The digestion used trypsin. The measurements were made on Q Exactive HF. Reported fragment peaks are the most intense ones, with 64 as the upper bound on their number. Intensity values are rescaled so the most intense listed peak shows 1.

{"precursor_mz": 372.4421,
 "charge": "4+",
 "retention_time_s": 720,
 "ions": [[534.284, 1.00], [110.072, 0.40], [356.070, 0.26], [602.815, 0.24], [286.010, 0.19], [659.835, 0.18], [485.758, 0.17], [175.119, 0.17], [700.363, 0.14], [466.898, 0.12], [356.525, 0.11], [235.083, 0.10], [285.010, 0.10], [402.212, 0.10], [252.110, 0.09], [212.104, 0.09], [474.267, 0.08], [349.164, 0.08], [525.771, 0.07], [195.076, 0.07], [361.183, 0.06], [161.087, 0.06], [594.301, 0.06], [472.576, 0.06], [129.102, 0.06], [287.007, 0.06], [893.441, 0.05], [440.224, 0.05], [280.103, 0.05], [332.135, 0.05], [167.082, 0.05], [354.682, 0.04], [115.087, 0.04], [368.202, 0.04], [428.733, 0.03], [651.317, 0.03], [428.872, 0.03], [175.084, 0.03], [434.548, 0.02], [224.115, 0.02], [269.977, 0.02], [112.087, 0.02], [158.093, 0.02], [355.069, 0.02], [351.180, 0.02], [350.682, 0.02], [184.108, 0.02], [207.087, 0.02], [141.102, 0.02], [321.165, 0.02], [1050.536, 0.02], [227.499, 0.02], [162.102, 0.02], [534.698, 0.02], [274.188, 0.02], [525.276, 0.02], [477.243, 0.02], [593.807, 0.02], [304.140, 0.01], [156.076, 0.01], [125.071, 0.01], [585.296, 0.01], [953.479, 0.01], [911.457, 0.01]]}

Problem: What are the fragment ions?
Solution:
y9 2+ 534.284
Imm-H 110.072
y10 2+ 602.815
y11 2+ 659.835
y8 2+ 485.758
y1 175.119
y6 700.363
y9 3+ 356.525
y10 3+ 402.212
NH internal 252.110
PN internal 212.104
y4 474.267
PNH internal 349.164
y9-NH3 2+ 525.771
y3 361.183
y10-NH3 2+ 594.301
y12 3+ 472.576
y11 3+ 440.224
y12 4+ 354.682
PNR internal 368.202
y7 2+ 428.733
y11-NH3 2+ 651.317
NH-CO internal 224.115
Imm-R-NH3 112.087
y1-NH3 158.093
y6 2+ 350.682
PN-CO internal 184.108
a2 141.102
y9-NH3 1050.536
y9-H2O 2+ 525.276
y8-NH3 2+ 477.243
y10-H2O 2+ 593.807
y5-H2O 585.296
y8-NH3 953.479

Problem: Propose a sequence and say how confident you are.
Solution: APNHPNRPELGER
Conf.: 0.99